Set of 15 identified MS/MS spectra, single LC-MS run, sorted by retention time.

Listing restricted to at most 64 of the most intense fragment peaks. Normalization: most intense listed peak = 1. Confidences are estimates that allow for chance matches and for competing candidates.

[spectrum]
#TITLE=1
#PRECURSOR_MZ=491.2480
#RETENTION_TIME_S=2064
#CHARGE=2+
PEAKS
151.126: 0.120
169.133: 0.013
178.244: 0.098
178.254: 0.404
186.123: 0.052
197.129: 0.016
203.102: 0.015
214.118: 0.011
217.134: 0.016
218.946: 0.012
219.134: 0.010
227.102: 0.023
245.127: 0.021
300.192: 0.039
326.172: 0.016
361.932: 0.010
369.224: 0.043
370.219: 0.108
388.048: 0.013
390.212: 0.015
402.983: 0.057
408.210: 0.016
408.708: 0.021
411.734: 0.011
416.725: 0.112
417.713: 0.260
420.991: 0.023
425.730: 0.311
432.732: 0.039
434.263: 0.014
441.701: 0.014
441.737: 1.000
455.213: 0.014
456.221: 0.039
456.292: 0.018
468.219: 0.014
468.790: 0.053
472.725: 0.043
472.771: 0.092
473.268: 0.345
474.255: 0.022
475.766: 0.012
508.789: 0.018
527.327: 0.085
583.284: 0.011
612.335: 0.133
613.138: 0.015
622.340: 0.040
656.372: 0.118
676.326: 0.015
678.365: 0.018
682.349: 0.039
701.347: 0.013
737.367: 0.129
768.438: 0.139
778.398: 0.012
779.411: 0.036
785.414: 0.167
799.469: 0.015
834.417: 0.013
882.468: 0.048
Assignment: FPDSTKSSL
Match confidence: 90%
PTMs: none
Molecular formula: C43H68N10O16
Calculated mass: 980.4815 Da
Annotated peaks:
217.134: a2
219.134: y2
245.127: b2
408.708: y8-H2O²⁺
417.713: y8²⁺
434.263: y4
622.340: y6
676.326: b6
737.367: y7
834.417: y8
Further peaks fit a co-eluting peptide: VPEEARPAL/2 at m/z 491.27, with b2 197.129, y3 300.192, b3 326.172, b4 455.213, y4 456.292, y5 527.327, y6 656.372, b6 682.349, y7 785.414, y8 882.468

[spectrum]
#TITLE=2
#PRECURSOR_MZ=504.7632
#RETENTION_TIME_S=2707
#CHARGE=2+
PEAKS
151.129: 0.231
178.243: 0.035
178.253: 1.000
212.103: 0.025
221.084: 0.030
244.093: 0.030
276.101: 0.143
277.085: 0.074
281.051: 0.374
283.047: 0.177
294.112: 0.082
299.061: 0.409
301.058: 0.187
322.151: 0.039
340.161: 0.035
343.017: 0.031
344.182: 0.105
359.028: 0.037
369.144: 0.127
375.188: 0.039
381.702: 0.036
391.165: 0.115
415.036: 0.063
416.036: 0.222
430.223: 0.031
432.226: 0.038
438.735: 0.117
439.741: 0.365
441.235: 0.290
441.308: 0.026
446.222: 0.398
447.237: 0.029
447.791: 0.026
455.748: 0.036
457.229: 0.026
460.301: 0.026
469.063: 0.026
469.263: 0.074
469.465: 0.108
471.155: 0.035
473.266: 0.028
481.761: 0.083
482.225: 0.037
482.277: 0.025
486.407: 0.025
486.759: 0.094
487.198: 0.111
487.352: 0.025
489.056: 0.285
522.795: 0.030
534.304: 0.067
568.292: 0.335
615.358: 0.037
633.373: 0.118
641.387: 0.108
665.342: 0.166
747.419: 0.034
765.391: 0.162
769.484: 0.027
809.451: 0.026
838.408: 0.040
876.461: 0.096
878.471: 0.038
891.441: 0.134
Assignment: GLM[Oxidation]HLPPEV
Match confidence: 98%
PTMs: oxidation on M3
Molecular formula: C45H73N11O13S
Calculated mass: 1007.5110 Da
Annotated peaks:
344.182: y3
381.702: b7²⁺
441.235: y4
446.222: b8²⁺
568.292: b5
665.342: b6
838.408: y7
891.441: b8
Further peaks fit a co-eluting peptide: IHSPVVNEL/2 at m/z 504.28, with y3 375.188, b5 534.304, b6 633.373, b7 747.419, b8 876.461

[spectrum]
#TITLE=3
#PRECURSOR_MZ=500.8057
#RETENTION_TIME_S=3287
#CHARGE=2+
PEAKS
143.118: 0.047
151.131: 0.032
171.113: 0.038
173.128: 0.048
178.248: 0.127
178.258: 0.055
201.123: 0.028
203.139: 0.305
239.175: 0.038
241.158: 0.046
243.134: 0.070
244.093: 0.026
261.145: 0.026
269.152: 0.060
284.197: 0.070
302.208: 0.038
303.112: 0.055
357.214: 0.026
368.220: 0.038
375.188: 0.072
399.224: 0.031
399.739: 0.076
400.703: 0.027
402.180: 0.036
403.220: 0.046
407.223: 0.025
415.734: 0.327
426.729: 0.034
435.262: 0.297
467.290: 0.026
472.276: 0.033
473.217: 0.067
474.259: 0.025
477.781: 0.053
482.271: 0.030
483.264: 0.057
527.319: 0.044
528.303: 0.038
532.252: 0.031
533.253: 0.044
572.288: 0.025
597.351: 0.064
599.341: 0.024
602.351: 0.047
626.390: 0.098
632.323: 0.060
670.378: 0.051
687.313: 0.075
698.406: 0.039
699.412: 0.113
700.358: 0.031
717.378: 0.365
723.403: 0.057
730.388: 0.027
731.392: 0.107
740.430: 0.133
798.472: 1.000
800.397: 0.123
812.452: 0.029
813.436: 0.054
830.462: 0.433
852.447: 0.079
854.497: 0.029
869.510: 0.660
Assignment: KLTENLVAL
Match confidence: 99%
PTMs: none
Molecular formula: C45H81N11O14
Calculated mass: 999.5964 Da
Annotated peaks:
203.139: y2
244.093: internal EN
302.208: y3
399.739: b7²⁺
435.262: b8²⁺
472.276: b4
798.472: b7
854.497: y8-H2O
869.510: b8
Further peaks fit a co-eluting peptide: GLIDKVNEL/2 at m/z 500.79, with b2 171.113, y2 261.145, b3 284.197, y3 375.188, b4 399.224, y4 474.259, b5 527.319, y5 602.351, b6 626.390, y6 717.378, b7 740.430, y7 830.462

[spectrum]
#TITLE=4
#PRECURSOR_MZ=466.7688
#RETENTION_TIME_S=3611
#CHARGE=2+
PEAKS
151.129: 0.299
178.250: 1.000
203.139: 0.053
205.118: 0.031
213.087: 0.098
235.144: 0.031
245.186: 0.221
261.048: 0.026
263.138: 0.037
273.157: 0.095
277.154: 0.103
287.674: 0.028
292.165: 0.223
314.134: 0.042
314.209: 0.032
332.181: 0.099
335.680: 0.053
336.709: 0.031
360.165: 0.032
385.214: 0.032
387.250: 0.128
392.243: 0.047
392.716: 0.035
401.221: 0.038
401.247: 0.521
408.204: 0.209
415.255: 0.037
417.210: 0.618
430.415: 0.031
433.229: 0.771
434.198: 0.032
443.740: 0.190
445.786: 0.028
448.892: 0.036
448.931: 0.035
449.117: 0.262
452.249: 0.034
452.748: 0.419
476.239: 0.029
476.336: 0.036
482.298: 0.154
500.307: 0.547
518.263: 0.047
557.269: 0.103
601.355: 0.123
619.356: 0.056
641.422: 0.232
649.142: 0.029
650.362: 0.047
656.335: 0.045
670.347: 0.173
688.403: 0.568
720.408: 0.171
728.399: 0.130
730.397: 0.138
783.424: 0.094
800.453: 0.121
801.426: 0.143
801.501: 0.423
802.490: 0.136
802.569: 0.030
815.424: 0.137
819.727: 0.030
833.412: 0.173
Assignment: VLTSVTEAL
Match confidence: 99%
PTMs: none
Molecular formula: C41H73N9O15
Calculated mass: 931.5226 Da
Annotated peaks:
203.139: y2
314.209: b3
332.181: y3
433.229: y4
482.298: b5-H2O
500.307: b5
601.355: b6
730.397: b7
783.424: b8-H2O

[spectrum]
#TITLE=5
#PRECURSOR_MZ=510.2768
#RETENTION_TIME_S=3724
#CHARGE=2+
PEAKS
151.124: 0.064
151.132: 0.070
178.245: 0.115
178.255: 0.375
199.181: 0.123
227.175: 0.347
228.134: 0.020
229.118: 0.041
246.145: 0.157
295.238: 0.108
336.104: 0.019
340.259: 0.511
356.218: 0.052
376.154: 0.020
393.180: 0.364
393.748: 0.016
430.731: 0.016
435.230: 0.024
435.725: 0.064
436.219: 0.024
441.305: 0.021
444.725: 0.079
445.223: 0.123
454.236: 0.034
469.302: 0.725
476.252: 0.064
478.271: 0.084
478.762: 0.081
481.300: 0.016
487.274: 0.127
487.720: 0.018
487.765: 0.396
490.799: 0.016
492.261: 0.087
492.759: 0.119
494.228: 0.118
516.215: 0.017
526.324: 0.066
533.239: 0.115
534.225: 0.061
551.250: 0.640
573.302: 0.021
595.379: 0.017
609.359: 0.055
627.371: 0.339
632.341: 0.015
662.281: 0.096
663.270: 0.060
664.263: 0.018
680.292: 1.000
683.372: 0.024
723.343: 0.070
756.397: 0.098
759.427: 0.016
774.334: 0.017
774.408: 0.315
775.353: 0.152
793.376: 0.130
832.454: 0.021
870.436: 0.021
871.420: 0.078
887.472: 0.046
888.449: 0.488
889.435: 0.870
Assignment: ILLEGTM[Oxidation]NL
Match confidence: 99%
PTMs: oxidation on M7
Molecular formula: C44H78N10O15S
Calculated mass: 1018.5369 Da
Annotated peaks:
199.181: a2
227.175: b2
228.134: y2-H2O
229.118: y2-NH3
246.145: y2
340.259: b3
356.218: internal LLE
376.154: y3-NH3
393.180: y3
441.305: a4
469.302: b4
494.228: y4
526.324: b5
533.239: y5-H2O
534.225: y5-NH3
551.250: y5
609.359: b6-H2O
627.371: b6
662.281: y6-H2O
663.270: y6-NH3
680.292: y6
756.397: b7-H2O
774.408: b7
793.376: y7
870.436: b8-H2O
871.420: b8-NH3
888.449: b8
889.435: y8-NH3

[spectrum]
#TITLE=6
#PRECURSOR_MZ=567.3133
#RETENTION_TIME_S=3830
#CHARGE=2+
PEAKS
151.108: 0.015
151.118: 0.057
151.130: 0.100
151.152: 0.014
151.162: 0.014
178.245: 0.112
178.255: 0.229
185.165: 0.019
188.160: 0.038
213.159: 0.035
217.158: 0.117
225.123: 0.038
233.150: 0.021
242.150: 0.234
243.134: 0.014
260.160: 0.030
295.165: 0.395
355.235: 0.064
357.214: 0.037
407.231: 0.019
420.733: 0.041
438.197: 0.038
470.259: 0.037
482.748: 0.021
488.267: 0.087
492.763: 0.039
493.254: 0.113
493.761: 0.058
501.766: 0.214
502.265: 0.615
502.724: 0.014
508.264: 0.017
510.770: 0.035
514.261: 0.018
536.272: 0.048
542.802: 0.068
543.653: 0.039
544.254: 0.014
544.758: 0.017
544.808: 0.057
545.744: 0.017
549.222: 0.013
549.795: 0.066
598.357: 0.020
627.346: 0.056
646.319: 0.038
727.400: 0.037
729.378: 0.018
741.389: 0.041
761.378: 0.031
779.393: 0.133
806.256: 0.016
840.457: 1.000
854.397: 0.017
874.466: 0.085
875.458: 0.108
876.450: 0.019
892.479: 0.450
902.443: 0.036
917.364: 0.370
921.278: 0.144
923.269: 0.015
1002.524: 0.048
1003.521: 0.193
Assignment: LQLDKEFQL
Match confidence: 99%
PTMs: none
Molecular formula: C52H84N12O16
Calculated mass: 1132.6128 Da
Annotated peaks:
225.123: b2-NH3
242.150: b2
243.134: y2-NH3
260.160: y2
355.235: b3
357.214: internal LDK
407.231: y3
470.259: b4
492.763: b8-H2O²⁺
493.254: b8-NH3²⁺
501.766: b8²⁺
502.265: y8-NH3²⁺
510.770: y8²⁺
536.272: y4
598.357: b5
727.400: b6
761.378: y6-H2O
779.393: y6
874.466: b7
875.458: y7-NH3
892.479: y7
1002.524: b8
1003.521: y8-NH3
Further peaks fit a co-eluting peptide: RLDELGGVYL/2 at m/z 567.81, with y2 295.165, b4 514.261, b5 627.346, b7 741.389, b8 840.457

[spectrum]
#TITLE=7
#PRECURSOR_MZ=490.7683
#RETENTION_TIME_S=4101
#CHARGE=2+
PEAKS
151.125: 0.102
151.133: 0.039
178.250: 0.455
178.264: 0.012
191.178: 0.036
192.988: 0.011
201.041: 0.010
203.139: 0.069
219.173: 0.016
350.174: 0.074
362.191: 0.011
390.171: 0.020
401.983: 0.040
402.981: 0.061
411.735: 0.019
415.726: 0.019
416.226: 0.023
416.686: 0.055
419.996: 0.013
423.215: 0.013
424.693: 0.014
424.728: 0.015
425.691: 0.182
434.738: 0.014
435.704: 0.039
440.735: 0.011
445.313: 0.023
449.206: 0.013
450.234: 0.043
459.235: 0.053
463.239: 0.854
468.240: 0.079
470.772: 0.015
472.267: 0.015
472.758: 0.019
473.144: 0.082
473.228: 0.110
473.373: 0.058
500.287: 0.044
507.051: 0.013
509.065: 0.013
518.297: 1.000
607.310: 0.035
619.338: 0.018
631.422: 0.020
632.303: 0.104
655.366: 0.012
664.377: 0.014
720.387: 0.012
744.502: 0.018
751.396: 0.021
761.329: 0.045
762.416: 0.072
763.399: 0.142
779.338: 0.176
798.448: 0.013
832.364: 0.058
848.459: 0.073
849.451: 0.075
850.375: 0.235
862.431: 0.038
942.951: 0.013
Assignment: FLTGVTTEL
Match confidence: 90%
PTMs: none
Molecular formula: C45H73N9O15
Calculated mass: 979.5226 Da
Annotated peaks:
362.191: y3
463.239: y4
500.287: b5-H2O
518.297: b5
619.338: b6
720.387: b7

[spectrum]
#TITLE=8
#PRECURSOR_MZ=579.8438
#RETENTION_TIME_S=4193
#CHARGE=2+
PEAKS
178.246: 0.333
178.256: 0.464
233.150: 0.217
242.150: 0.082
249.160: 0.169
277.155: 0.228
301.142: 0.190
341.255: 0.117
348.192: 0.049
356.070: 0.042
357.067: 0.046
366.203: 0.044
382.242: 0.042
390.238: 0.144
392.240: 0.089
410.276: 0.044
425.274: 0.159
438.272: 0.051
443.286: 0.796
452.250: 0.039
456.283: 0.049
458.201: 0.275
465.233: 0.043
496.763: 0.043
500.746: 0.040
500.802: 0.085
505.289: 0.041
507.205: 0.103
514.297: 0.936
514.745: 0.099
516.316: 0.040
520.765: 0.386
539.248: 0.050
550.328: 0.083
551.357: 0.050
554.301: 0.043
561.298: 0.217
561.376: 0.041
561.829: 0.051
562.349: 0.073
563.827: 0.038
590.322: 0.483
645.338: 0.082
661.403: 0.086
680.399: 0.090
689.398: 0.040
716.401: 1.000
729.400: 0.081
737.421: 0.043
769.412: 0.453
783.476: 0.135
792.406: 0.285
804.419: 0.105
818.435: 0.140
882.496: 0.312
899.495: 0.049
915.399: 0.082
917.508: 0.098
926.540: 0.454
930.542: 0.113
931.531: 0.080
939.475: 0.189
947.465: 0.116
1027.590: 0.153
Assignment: KVLDIM[Oxidation]PLTL
Match confidence: 99%
PTMs: oxidation on M6
Molecular formula: C53H95N11O15S
Calculated mass: 1157.6730 Da
Annotated peaks:
233.150: y2
341.255: b3
425.274: y4-H2O
438.272: b4-H2O
443.286: y4
456.283: b4
505.289: b9-H2O²⁺
514.297: b9²⁺
551.357: b5-H2O
590.322: y5
716.401: b6
818.435: y7
926.540: b8
1027.590: b9

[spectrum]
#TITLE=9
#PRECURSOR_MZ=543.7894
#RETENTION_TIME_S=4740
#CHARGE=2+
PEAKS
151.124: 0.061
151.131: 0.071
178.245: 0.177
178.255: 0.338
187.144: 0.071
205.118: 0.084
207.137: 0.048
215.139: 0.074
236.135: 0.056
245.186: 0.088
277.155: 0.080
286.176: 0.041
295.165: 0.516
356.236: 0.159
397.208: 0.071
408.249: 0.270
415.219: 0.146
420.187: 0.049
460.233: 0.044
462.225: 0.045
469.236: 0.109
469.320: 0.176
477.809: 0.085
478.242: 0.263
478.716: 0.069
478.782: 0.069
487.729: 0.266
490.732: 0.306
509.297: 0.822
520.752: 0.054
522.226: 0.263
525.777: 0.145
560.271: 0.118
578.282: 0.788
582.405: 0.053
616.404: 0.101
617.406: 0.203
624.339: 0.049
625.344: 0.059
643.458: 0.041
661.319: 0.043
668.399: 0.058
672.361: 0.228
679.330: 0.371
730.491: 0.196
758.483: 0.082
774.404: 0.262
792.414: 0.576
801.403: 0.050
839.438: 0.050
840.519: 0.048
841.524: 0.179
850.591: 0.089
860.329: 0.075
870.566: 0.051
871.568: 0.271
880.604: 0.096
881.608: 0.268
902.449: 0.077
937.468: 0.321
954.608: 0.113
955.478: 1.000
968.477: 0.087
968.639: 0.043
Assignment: ALTEYTLYL
Match confidence: 99%
PTMs: none
Molecular formula: C52H79N9O16
Calculated mass: 1085.5645 Da
Annotated peaks:
187.144: internal LT-CO
215.139: internal LT
277.155: y2-H2O
286.176: b3
295.165: y2
397.208: b4-H2O
408.249: y3
415.219: b4
509.297: y4
560.271: b5-H2O
578.282: b5
661.319: b6-H2O
672.361: y5
679.330: b6
774.404: b7-H2O
792.414: b7
801.403: y6
902.449: y7
937.468: b8-H2O
955.478: b8

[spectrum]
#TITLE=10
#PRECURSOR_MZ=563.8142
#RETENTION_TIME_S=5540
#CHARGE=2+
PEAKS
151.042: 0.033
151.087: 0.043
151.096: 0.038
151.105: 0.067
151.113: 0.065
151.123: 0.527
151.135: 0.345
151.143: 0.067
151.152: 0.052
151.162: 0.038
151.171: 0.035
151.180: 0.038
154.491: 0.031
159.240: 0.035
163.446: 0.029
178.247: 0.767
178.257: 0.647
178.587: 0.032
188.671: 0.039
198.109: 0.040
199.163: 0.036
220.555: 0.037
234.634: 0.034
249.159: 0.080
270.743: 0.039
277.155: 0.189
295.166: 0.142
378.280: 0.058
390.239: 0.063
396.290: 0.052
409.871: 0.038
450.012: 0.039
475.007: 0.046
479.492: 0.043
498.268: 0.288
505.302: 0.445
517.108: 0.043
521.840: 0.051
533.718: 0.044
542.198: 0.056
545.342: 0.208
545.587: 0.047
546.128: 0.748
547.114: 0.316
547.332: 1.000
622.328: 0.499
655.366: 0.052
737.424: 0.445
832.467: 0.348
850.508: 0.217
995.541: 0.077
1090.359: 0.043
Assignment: M[Oxidation]LYVVPIYL
Match confidence: 90%
PTMs: oxidation on M1
Molecular formula: C56H87N9O13S
Calculated mass: 1125.6144 Da
Annotated peaks:
277.155: y2-H2O
295.166: y2
390.239: y3-H2O
505.302: y4
622.328: b5
832.467: b7

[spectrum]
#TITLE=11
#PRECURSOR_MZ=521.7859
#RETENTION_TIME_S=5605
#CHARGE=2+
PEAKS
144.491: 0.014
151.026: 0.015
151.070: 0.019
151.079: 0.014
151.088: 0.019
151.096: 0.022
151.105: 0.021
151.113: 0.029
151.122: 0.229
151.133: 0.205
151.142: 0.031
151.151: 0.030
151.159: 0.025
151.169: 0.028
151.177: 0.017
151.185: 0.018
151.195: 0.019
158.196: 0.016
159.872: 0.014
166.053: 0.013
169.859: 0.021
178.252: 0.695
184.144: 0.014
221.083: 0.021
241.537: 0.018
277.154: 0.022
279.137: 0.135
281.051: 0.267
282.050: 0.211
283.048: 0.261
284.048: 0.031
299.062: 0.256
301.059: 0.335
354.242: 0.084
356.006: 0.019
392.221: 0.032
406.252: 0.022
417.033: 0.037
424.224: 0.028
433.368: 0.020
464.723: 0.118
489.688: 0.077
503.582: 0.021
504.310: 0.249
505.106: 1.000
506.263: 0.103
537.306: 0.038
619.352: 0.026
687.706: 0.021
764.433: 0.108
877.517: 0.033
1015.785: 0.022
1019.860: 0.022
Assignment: YLFLGGILM[Oxidation]
Match confidence: 90%
PTMs: oxidation on M9
Molecular formula: C51H79N9O12S
Calculated mass: 1041.5569 Da
Annotated peaks:
166.053: y1
277.154: b2
279.137: y2
392.221: y3
424.224: b3
506.263: y5
537.306: b4
619.352: y6
764.433: b7
877.517: b8

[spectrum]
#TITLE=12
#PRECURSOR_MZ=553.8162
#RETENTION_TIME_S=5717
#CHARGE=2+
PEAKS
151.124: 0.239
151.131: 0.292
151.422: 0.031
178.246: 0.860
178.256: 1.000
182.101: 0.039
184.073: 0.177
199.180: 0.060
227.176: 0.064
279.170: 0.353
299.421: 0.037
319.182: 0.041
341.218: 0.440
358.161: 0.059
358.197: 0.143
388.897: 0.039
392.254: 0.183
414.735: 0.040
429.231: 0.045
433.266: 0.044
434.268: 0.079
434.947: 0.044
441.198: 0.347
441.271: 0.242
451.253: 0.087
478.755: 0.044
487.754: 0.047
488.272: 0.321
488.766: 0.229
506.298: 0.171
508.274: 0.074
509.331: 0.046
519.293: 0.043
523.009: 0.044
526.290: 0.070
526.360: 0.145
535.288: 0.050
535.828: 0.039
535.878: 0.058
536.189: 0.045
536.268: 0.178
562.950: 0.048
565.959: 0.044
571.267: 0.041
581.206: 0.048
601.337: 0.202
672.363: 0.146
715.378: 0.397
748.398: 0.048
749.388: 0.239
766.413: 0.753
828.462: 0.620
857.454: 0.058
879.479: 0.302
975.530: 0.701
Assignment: ILNPYNLFL
Match confidence: 99%
PTMs: none
Molecular formula: C55H83N11O13
Calculated mass: 1105.6172 Da
Annotated peaks:
199.180: a2
227.176: b2
279.170: y2
341.218: b3
392.254: y3
506.298: y4
601.337: b5
715.378: b6
749.388: y6-NH3
766.413: y6
828.462: b7
975.530: b8

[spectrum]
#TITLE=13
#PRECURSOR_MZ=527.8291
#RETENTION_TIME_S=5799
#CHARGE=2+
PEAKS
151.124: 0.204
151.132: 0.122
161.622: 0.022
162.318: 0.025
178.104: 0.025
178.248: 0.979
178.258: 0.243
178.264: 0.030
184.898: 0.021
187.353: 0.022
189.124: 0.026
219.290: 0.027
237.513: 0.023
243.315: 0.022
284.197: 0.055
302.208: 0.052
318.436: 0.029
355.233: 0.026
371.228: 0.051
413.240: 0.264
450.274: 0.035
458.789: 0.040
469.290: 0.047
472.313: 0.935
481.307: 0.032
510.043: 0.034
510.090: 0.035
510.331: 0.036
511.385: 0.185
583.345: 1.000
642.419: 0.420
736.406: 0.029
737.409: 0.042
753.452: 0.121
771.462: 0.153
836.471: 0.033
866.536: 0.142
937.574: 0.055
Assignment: GILEGIGILAV
Match confidence: 99%
PTMs: none
Molecular formula: C49H87N11O14
Calculated mass: 1053.6434 Da
Annotated peaks:
189.124: y2
284.197: b3
302.208: y3
355.233: internal GILA
413.240: b4
472.313: y5
583.345: b6
642.419: y7
753.452: b8
771.462: y8
866.536: b9
937.574: b10

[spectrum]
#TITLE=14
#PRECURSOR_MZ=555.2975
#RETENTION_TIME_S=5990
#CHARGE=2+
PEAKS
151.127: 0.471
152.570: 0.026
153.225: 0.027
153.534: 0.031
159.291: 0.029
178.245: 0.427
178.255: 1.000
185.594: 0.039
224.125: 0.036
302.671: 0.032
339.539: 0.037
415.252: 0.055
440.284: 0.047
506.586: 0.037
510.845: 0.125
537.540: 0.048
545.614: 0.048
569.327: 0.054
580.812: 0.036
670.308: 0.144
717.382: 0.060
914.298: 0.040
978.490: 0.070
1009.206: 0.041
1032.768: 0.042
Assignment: ALAAIEDFFL
Match confidence: 90%
PTMs: none
Molecular formula: C54H80N10O15
Calculated mass: 1108.5805 Da
Annotated peaks:
440.284: b5
569.327: b6
670.308: y5
978.490: b9

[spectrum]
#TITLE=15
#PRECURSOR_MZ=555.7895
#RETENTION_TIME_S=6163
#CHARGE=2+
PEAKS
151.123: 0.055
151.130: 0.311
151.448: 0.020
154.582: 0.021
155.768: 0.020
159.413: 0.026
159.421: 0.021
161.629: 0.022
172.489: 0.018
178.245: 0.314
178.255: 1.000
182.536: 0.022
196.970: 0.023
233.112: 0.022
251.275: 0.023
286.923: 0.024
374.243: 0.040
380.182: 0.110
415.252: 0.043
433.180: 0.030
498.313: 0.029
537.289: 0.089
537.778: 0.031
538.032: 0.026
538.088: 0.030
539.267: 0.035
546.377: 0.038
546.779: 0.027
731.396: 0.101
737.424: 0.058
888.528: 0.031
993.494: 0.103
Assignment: ILFEDIFDV
Match confidence: 90%
PTMs: none
Molecular formula: C54H79N9O16
Calculated mass: 1109.5645 Da
Annotated peaks:
233.112: y2
374.243: b3
380.182: y3
546.779: precursor-H2O²⁺
731.396: b6
993.494: b8

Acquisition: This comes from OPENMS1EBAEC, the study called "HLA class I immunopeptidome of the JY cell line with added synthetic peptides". The origin of the sample is Homo sapiens. Recorded for this sample: strain: JY cell line. Which protease was used? None; the peptides were measured undigested. The method of fragmentation was CID.